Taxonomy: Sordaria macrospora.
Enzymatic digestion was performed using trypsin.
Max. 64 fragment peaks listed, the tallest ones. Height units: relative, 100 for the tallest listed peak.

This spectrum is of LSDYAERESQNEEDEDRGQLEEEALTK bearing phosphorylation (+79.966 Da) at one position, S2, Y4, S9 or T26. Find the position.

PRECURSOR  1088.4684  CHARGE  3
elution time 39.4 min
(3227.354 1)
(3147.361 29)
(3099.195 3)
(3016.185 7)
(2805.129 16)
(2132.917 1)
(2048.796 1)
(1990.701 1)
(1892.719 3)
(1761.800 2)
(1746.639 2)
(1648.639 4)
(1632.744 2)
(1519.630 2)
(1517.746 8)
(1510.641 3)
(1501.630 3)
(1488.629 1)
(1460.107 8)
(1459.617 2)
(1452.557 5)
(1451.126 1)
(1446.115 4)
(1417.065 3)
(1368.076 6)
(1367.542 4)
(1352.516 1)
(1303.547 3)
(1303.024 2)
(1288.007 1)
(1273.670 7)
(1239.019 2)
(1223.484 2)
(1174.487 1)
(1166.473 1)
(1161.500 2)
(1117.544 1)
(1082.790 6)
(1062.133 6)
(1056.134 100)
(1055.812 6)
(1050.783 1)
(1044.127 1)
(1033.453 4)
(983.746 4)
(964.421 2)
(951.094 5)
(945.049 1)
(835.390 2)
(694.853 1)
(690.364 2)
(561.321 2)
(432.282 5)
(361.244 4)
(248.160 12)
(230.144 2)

The modification is assigned to S9: LSDYAERES[+79.9663]QNEEDEDRGQLEEEALTK. The modification must be on S9, not on Y4, to fit b7+ at 835.390 and b8+ at 964.421. Supporting ion data: b7+ at 835.390 and b8+ at 964.421. Fit: S9, not S2. Looking at y2+ at 248.160, y11+ at 1273.670 and y13+ at 1517.746, the match is with S9, not with T26.

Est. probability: 0.95
Identified fragments: 248.16 is y2+, 361.24 is y3+, 432.28 is y4+, 561.32 is y5+, 690.36 is y6+, 694.85 is y12++, 835.39 is b7+, 964.42 is b8+, 1033.45 is b9-H3PO4+, 1055.81 is precursor-H3PO4+++, 1082.79 is precursor-NH3+++, 1161.50 is b10-H3PO4+, 1166.47 is b19++, 1273.67 is y11+, 1303.02 is b22-H3PO4++, 1367.54 is b23-H3PO4++, 1459.62 is b25-H3PO4++, 1517.75 is y13+, 1632.74 is y14+, 1648.64 is b14-H3PO4+, 1746.64 is b14+, 1761.80 is y15+, 1892.72 is b16-H3PO4+, 1990.70 is b16+, 2048.80 is b17-H3PO4+, 2132.92 is y18+, 2805.13 is b24-H3PO4+, 3016.19 is b25+, 3099.20 is b26-H2O+